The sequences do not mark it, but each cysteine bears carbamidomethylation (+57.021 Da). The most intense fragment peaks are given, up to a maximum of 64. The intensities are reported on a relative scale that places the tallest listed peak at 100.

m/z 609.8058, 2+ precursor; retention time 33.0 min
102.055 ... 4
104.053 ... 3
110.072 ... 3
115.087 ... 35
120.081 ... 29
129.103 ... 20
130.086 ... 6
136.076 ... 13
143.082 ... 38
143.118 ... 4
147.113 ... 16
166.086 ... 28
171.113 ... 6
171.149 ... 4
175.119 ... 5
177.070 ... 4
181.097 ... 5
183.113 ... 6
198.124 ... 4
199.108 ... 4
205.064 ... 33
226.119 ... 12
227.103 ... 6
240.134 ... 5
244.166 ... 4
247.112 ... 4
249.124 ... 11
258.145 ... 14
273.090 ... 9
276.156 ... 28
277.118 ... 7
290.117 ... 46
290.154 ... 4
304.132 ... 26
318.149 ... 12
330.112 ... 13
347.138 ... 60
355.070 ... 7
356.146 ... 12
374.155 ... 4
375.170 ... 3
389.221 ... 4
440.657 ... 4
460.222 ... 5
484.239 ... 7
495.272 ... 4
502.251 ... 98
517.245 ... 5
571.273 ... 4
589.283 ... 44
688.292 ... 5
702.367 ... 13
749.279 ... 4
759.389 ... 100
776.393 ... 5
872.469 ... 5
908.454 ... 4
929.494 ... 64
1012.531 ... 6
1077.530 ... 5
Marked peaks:
102.055,imm. E
104.053,imm. M
115.087,a1
129.103,y1-H2O
130.086,y1-NH3
143.082,b1
143.118,int(GL-CO)
147.113,y1
171.113,int(GL)
177.070,int(M[+15.9949]G-CO)
199.108,int(PE-CO)
205.064,int(M[+15.9949]G)
226.119,b2-CH4SO
227.103,int(PE)
258.145,y2-H2O
276.156,y2
290.117,b2
318.149,int(M[+15.9949]GL)
347.138,b3
356.146,int(PEE)
375.170,int(M[+15.9949]GLG)
460.222,b4
484.239,y4-H2O
502.251,y4
517.245,b5
571.273,y5-H2O
589.283,y5
702.367,y6
759.389,y7
872.469,y8
929.494,y9
1012.531,y10-CH4SO
Best candidate: [+43.0058]-VM[+15.9949]GLGLSPEEK 90%
Chemical formula: C51H87N13O19S
Calculated mass: 1217.5962 Da
Error: +0.7 ppm
Source protein: Apoptosis-inducing factor 1, mitochondrial (Aifm1, Q9Z0X1)
Residues: 98-108

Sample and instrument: The sample analysed here came from Mus musculus. The sample: strain: NIH3T3; material: cell lysate; extract: biotinylated 20(S)-hydroxycholesterol probe pulldown. Cleavage enzyme: trypsin. Method used for fragmentation: HCD.